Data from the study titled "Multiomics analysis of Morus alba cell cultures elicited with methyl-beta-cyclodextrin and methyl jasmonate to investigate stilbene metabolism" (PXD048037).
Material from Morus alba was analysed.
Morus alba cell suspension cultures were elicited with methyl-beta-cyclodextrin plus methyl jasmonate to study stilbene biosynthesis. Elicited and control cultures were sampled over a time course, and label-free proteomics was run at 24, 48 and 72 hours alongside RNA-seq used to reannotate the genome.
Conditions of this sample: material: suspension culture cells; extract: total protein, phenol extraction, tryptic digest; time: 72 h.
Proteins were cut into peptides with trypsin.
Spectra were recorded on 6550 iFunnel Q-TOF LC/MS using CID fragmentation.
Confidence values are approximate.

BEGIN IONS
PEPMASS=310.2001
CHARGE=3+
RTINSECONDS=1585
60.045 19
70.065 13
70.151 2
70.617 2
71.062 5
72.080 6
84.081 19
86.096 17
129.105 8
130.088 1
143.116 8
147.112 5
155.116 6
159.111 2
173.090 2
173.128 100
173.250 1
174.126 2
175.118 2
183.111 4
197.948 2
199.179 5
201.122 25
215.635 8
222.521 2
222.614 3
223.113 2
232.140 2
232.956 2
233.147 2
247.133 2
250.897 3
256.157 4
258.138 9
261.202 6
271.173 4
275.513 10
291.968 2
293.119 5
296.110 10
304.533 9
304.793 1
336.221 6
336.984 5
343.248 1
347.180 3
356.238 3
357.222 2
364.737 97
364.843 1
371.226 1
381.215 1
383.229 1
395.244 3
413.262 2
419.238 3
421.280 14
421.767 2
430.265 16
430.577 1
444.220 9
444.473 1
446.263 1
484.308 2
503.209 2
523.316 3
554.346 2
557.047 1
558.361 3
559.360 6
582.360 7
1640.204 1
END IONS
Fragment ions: a1 at 60.045, imm. P at 70.065, imm. V at 72.080, imm. K-NH3 at 84.081, imm. L/I at 86.096, y1-NH3 at 130.088, y1 at 147.112, a2 at 173.128, b2-H2O at 183.111, b2 at 201.122, y4++ at 215.635, y5-NH3++ at 271.173, y6++ at 336.221, y7++ at 364.737, b4 at 371.226, b8-NH3++ at 383.229, y8++ at 421.280, y4 at 430.265, y5 at 558.361
Match: SLGLKPSVK
Est. probability: 99%
Error: +3.4 ppm | Intensity explained: 66% | Bonds covered: 6 of 8 | Residues the ladder does not order: P6-V8